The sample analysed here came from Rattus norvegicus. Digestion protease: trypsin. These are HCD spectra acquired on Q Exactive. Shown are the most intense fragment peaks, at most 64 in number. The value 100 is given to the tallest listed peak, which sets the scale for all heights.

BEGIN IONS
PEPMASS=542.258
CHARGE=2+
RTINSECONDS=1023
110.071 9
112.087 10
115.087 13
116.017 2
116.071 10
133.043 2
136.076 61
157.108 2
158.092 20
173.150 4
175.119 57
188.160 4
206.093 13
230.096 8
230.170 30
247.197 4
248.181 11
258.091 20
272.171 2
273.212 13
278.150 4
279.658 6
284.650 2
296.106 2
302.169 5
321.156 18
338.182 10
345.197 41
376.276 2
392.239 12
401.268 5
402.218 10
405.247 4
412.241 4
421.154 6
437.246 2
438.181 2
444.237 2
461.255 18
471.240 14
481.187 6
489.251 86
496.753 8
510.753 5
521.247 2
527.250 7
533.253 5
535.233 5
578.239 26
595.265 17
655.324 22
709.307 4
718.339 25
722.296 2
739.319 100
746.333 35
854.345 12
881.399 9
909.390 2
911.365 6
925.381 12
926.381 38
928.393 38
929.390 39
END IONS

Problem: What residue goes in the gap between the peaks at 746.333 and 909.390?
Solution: Observed difference: 163.057. Matching residue: tyrosine (Y). Residue mass: 163.063.

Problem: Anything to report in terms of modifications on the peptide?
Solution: Yes. Reportable: a TMT 6/10/11-plex tag on the N-terminus, deamidation on N1 and carbamidomethylation on C5.

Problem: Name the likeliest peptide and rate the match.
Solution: [TMT6plex]-N[Deamidated]GSPC[Carbamidomethyl]YR
Confidence in the match: secure, 98%

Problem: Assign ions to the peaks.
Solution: y1 175.12; y2 338.18; y4 595.27; y6 739.32; b1 345.20; b2 402.22; b3 489.25; b5 746.33; b6 909.39; y1-H2O 157.11; y1-NH3 158.09; y2-NH3 321.16; y3-NH3 481.19; y4-NH3 578.24; y6-NH3 722.30; b3-H2O 471.24; a3 461.26; a5 718.34; a6 881.40; parent-H2O 2+ 533.25; int. PC[Carbamidomethyl]-CO 230.10; int. PC[Carbamidomethyl] 258.09; int. PC[Carbamidomethyl]Y 421.15; imm R-NH3 112.09; imm C(cam) 133.04; imm Y 136.08; whole tag 230.17

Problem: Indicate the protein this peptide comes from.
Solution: NAD(P)(+)--arginine ADP-ribosyltransferase (Art4, F1MA10), residues 163 to 169 (other genes whose proteins hold it: 1).